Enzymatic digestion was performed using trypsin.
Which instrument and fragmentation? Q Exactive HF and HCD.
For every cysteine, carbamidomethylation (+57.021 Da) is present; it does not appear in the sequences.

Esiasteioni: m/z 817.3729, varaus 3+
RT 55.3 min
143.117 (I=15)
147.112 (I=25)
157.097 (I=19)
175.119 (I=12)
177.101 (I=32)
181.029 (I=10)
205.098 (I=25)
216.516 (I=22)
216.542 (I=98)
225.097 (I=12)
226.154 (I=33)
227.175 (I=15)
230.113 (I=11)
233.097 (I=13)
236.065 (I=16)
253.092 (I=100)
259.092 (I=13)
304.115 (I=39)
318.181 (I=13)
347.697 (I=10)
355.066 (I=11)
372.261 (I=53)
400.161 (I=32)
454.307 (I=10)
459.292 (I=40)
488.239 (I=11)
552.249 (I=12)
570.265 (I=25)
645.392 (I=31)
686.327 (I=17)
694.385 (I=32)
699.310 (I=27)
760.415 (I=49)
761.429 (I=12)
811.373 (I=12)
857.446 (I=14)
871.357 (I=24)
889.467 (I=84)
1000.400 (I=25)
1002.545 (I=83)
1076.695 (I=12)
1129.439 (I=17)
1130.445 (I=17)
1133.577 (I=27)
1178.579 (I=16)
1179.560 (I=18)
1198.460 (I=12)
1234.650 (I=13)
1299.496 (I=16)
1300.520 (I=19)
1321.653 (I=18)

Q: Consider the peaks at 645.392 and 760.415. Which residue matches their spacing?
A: Subtraction gives 115.023, which matches the residue mass of aspartate (D) (115.027).

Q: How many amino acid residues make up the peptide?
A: 22 residues in total.

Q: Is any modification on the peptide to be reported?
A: None.

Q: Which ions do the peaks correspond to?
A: 147.112 = y1, 372.261 = y3, 459.292 = y4, 645.392 = y6, 760.415 = y7, 889.467 = y8, 1002.545 = y9, 1133.577 = y10, 1321.653 = y12, 253.092 = b2, 400.161 = b3, 570.265 = b5, 699.310 = b6, 871.357 = b8, 1000.400 = b9, 1129.439 = b10, 552.249 = b5-H2O, 1198.460 = b11-H2O, 1299.496 = b12-H2O, 225.097 = a2, 811.373 = precursor-H2O+++, 177.101 = int(FG-CO), 205.098 = int(FG), 226.154 = int(PK), 233.097 = int(TM), 259.092 = int(EE), 318.181 = int(FGL), 1130.445 = b10 isotope

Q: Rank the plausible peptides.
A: DHFGLEGDEESTMLEDSVSPKK
Conf.: 99%